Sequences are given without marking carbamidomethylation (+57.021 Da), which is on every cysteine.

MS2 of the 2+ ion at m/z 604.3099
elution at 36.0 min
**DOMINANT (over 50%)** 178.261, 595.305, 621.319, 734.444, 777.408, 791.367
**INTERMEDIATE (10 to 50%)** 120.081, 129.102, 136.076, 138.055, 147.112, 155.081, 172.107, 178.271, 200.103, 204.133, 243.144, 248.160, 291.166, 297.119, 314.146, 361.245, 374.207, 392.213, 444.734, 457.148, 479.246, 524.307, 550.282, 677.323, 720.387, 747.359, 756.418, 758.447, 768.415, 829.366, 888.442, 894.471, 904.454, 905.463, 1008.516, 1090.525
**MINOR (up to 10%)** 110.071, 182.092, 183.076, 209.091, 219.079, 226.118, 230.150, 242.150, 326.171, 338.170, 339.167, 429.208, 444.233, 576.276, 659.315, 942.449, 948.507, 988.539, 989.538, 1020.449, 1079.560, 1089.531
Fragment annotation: y1-H2O 129.102; Y immonium 136.076; y1 147.112; a2 172.107; b2-H2O 182.092; b2-NH3 183.076; b2 200.103; y2-H2O 230.150; y2 248.160; b3-NH3 297.119; b3 314.146; y3 361.245; int. PLY 374.207; b4-NH3 457.148; y4 524.307; prec-H2O++ 595.305; y6 734.444; b7-H2O 829.366; y7 894.471; b8-H2O 942.449; y8 1008.516; y9 1079.560
Candidate: QANCPLYITK
Reliability: 99%
Molecular formula: C53H86N14O16S
Monoisotopic mass: 1206.6067 Da
Explained intensity: 41%
Backbone bonds with an ion: 8 of 9
Source protein: Dihydropyrimidinase-related protein 4 (DPYSL4, A0A096NSV5)
Protein positions: 245-254
Order taken from the database: P5-L6

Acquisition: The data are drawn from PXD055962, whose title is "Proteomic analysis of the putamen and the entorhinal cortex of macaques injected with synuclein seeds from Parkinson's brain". Protease: trypsin. Data were collected with HCD fragmentation on Orbitrap Fusion Lumos.